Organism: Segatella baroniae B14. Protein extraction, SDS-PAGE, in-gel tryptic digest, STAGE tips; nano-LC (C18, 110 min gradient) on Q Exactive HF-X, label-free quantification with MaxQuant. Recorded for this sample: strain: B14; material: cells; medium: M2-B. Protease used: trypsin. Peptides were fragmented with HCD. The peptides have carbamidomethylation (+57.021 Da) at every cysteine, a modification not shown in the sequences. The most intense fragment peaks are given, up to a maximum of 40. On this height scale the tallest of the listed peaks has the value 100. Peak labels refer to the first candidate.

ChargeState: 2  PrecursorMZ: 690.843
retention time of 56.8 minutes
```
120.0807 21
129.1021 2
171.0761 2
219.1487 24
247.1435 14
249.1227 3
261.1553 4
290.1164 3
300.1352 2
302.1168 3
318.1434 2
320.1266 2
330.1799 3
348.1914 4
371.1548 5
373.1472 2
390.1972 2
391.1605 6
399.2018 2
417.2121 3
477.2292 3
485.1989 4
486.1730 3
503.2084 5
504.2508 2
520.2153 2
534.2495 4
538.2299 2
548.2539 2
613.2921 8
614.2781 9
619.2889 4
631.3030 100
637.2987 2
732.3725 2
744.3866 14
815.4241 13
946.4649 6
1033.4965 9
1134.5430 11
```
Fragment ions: imm(F) at 120.08, y1-H2O at 129.10, a2 at 219.15, b2 at 247.14, internal FT at 249.12, y2 at 261.16, internal SMA at 290.12, internal TSM-H2O at 302.12, internal TSM at 320.13, b3-H2O at 330.18, b3 at 348.19, internal PGSE at 371.15, y3 at 390.20, internal TSMA at 391.16, b4-H2O at 417.21, y4 at 477.23, internal PGSEN at 485.20, y5 at 534.25, b5-H2O at 548.25, y6-H2O at 613.29, y6-NH3 at 614.28, b6-H2O at 619.29, y6 at 631.30, b6 at 637.30, b7-H2O at 732.37, y7 at 744.39, y8 at 815.42, y9 at 946.46, y10 at 1033.50, y11 at 1134.54
Ranked matches: {"VFTSMAIPGSENK": "99%"}
Modified residues: none | Calculated monoisotopic mass: 1379.6755 Da | Share of listed intensity explained: 92% | Cleavages seen: 10 of 12 | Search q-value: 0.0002 | Measured neutral mass: 1379.671 Da